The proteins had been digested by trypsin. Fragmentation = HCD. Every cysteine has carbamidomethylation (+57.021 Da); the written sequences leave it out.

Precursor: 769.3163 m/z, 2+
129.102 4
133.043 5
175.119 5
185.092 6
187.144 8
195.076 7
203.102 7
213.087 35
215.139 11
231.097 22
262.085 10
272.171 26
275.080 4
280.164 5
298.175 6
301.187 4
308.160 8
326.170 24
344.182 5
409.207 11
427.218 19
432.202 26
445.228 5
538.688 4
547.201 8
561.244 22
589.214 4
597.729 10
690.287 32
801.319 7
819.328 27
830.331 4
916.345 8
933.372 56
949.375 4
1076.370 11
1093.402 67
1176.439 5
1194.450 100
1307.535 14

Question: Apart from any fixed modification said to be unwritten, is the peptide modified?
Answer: No reportable modification.

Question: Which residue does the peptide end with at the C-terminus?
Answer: The residue is arginine (R).

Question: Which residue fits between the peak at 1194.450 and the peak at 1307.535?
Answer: With a residue mass of 113.084, leucine or isoleucine (L/I) matches the gap of 113.085.

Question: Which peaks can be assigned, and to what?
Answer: 175.119 [y1 +R]; 272.171 [y2 +P]; 432.202 [y3 +C]; 561.244 [y4 +E]; 690.287 [y5 +E]; 819.328 [y6 +E]; 933.372 [y7 +N]; 1093.402 [y8 +C]; 547.201 [y8++]; 1194.450 [y9 +T]; 597.729 [y9++]; 1307.535 [y10 +I]; 231.097 [b2 +ET]; 344.182 [b3 +I]; 445.228 [b4 +T]; 801.319 [y6-H2O]; 916.345 [y7-NH3]; 1076.370 [y8-NH3]; 538.688 [y8-NH3++]; 1176.439 [y9-H2O]; 589.214 [y9-NH3++]; 213.087 [b2-H2O]; 326.170 [b3-H2O]; 427.218 [b4-H2O]; 830.331 [b7-H2O]; 203.102 [a2]; 187.144 [internal TI-CO]; 215.139 [internal TI]; 262.085 [internal TC]; 275.080 [internal CN]; 133.043 [imm. C(cam)]

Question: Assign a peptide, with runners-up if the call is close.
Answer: ETITCNEEECPR (high, 99%)